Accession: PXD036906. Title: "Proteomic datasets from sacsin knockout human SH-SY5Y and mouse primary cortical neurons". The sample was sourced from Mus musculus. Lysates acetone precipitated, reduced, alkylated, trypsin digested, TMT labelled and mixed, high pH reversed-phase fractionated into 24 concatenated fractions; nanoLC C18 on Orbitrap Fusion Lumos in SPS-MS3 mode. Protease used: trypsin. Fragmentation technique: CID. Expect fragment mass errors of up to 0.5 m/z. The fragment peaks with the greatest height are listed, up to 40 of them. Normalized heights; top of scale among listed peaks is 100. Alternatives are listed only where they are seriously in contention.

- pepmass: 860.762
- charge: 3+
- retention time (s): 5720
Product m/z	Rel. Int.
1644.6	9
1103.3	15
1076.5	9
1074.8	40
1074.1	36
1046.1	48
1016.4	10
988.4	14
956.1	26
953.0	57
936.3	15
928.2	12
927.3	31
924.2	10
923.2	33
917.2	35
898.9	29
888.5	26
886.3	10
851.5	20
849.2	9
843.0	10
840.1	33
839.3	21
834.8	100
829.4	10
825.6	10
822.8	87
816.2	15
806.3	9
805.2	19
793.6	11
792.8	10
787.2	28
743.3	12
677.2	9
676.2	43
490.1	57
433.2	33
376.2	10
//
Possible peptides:
* [TMT6plex]-SPESLSSPAMEDLAMEWGGK[TMT6plex]	90%
PTMs: a TMT 6/10/11-plex tag on the N-terminus and a TMT 6/10/11-plex tag on K20
Theoretical neutral mass: 2579.2653 Da
Intensity explained: 54%
Bonds covered: 8 of 19
Neutral mass: 2579.264 Da
Residues whose order the peaks leave open: S1-L5, P8-A14
Labelled peaks: 376.2 y1, 433.2 y2, 490.1 y3, 676.2 y4, 677.2 y4 iso1, 743.3 b5, 787.2 b13++ or y5-H2O, 805.2 y5, 806.3 y5 iso1, 822.8 b14++, 888.5 b15++, 917.2 b7, 936.3 y6, 953.0 b16++, 1046.1 b17++, 1074.8 b18++, 1103.3 b19++ or y8-NH3, 1644.6 b14